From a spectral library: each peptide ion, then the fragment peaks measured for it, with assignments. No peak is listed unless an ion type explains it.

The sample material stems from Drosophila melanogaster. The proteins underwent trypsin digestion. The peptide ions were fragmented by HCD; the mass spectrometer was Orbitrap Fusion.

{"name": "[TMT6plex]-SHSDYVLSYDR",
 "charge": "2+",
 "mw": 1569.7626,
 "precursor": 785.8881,
 "peak_list": [[136.076,21.1,"imm. Y"],[158.092,12.5,"y1-NH3"],[175.119,100.0,"y1"],[223.108,8.8,"int SY-CO"],[225.098,10.0,"int HS"],[230.170,88.9,"tag ion"],[251.102,7.2,"int SY"],[263.139,5.2,"int YV"],[273.119,21.9,"y2-NH3"],[279.097,7.5,"int DY"],[289.207,21.1,"a1"],[290.146,7.1,"y2"],[317.202,38.9,"b1"],[340.125,5.2,"int HSD"],[366.129,14.4,"int SDY"],[410.195,41.9,"b5^2"],[426.266,17.4,"a2"],[436.182,11.2,"y3-NH3"],[436.250,5.5,"b2-H2O"],[453.209,7.0,"y3"],[454.261,23.4,"b2"],[459.729,15.6,"b6^2"],[465.198,5.5,"int SDYV"],[503.188,6.0,"int HSDY"],[513.298,6.0,"a3"],[523.214,9.2,"y4-NH3"],[540.241,16.2,"y4"],[541.292,11.2,"b3"],[636.297,5.8,"y5-NH3"],[638.309,6.8,"b4-H2O"],[653.325,15.4,"y5"],[656.320,92.6,"b4"],[752.393,10.9,"y6"],[776.883,13.7,"parent-H2O^2"],[791.388,13.1,"a5"],[819.383,56.2,"b5"],[890.457,13.4,"a6"],[897.446,5.4,"y7-H2O"],[915.456,91.1,"y7"],[918.451,38.5,"b6"],[1030.483,16.6,"y8"],[1031.536,13.3,"b7"],[1100.558,7.8,"b8-H2O"],[1117.515,33.3,"y9"],[1254.574,19.8,"y10"]]}
Confidence: confident

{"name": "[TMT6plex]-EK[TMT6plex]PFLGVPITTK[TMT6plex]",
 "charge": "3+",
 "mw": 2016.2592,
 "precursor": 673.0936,
 "peak_list": [[183.149,30.3,"int PI-CO"],[211.144,11.2,"int PI"],[230.170,51.8,"tag ion"],[312.192,4.3,"int PIT"],[331.218,3.7,"a1"],[358.739,10.1,"b2^2"],[359.213,8.8,"b1"],[376.276,30.4,"y1"],[394.758,6.3,"y5^2"],[407.265,3.0,"b3^2"],[477.324,27.8,"y2"],[480.800,21.7,"b4^2"],[537.342,24.1,"b5^2"],[565.853,96.1,"b6^2"],[566.354,100.0,"b6^2+i"],[578.371,81.2,"y3"],[615.387,29.7,"b7^2"],[615.888,37.3,"b7^2+i"],[688.477,4.7,"a2"],[691.456,20.8,"y4"],[716.472,17.4,"b2"],[770.498,3.1,"y5-H2O"],[788.509,91.5,"y5"],[944.599,7.2,"y7"],[960.593,5.1,"b4"],[1073.675,4.4,"b5"],[1074.677,4.8,"b5+i"],[1130.698,22.4,"b6"],[1131.701,23.1,"b6+i"],[1201.771,8.8,"a7"],[1202.775,9.6,"a7+i"],[1229.767,9.7,"b7"],[1230.770,11.7,"b7+i"]]}
Confidence: confident

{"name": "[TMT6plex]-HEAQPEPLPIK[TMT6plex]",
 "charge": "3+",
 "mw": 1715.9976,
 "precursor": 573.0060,
 "peak_list": [[183.149,21.8,"int PL-CO"],[199.108,7.9,"int PE-CO"],[209.092,2.2,"int PE-H2O"],[211.144,14.0,"int PL"],[227.103,17.9,"int PE"],[230.170,29.4,"tag ion"],[248.639,4.9,"b2^2"],[284.158,7.1,"b3^2"],[293.710,16.9,"y3^2"],[324.155,15.5,"int PEP"],[339.182,2.4,"b4-H2O^2"],[339.234,3.1,"a1"],[339.674,2.3,"b4-NH3^2"],[348.187,21.8,"b4^2"],[367.229,13.7,"b1"],[376.275,49.6,"y1"],[396.713,2.6,"b5^2"],[461.235,2.2,"b6^2"],[468.276,2.9,"a2"],[489.359,19.3,"y2"],[496.271,21.3,"b2"],[539.314,3.1,"a3"],[567.309,36.4,"b3"],[586.412,100.0,"y3"],[667.372,13.7,"a4"],[695.367,68.7,"b4"],[699.496,6.0,"y4"],[796.549,23.1,"y5"],[893.468,5.3,"a6"],[921.463,14.7,"b6"]]}
Confidence: confident